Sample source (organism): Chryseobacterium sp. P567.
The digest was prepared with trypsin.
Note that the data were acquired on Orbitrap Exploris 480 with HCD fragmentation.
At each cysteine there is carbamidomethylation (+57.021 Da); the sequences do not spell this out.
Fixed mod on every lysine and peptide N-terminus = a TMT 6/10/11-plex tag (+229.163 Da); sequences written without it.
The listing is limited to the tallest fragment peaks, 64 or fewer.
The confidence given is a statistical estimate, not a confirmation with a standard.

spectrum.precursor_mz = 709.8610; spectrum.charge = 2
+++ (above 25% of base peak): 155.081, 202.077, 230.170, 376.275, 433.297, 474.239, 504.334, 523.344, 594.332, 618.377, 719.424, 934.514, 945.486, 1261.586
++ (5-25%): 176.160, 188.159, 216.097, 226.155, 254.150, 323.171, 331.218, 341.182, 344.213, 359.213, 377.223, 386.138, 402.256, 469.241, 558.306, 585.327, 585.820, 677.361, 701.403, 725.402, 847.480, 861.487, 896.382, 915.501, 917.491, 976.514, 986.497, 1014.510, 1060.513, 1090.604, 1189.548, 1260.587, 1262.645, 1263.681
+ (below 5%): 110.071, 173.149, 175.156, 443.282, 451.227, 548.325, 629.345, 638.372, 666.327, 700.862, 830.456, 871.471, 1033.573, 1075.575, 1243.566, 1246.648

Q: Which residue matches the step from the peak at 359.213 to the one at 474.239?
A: The difference is 115.026, which corresponds to asparagine (N) with deamidation, residue mass 115.027.

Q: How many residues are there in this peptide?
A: Number of residues: 8.

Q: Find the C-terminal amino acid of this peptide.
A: Residue: lysine (K).

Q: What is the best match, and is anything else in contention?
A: EN(deam)GYSDFK
P(correct): 99%

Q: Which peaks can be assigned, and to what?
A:
376.275  y1
523.344  y2
638.372  y3
725.402  y4
945.486  y6
1060.513  y7
359.213  b1
474.239  b2
896.382  b6
331.218  a1
700.862  parent-H2O^2
230.170  cleaved tag